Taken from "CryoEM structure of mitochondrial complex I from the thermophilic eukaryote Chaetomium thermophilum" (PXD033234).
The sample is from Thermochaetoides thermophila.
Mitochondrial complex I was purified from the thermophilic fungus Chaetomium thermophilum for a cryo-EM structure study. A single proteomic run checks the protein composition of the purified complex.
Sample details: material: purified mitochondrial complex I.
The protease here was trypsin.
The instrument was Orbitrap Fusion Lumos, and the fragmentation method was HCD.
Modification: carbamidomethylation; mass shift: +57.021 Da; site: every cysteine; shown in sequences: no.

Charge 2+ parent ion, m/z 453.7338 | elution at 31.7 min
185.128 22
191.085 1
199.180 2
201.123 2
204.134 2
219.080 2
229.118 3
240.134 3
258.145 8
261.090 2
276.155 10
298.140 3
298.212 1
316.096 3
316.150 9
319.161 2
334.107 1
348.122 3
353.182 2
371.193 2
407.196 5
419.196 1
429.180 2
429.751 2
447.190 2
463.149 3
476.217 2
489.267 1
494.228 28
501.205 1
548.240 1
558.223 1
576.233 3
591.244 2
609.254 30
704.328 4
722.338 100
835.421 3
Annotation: 185.13 = b2; 191.09 = internal SM-CO; 201.12 = internal LD-CO; 219.08 = internal SM; 229.12 = internal LD; 258.15 = y2-H2O; 261.09 = internal ME; 276.16 = y2; 298.14 = internal LDS-H2O; 298.21 = b3; 316.10 = internal DSM-H2O; 316.15 = internal LDS; 334.11 = internal DSM; 348.12 = internal SME; 407.20 = y3; 447.19 = internal LDSM; 463.15 = internal DSME; 476.22 = y4-H2O; 494.23 = y4; 591.24 = y5-H2O; 609.25 = y5; 704.33 = y6-H2O; 722.34 = y6; 835.42 = y7
Proposed peptide: AILDSMEK
Probability: 0.99
Next best: -
Modifications: none
Precursor error: +0.3 ppm
Backbone bonds with an ion: 6 of 7
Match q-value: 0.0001
Species: Chaetomium thermophilum
Precursor neutral mass: 905.453 Da
Residues the ladder does not order: E7-K8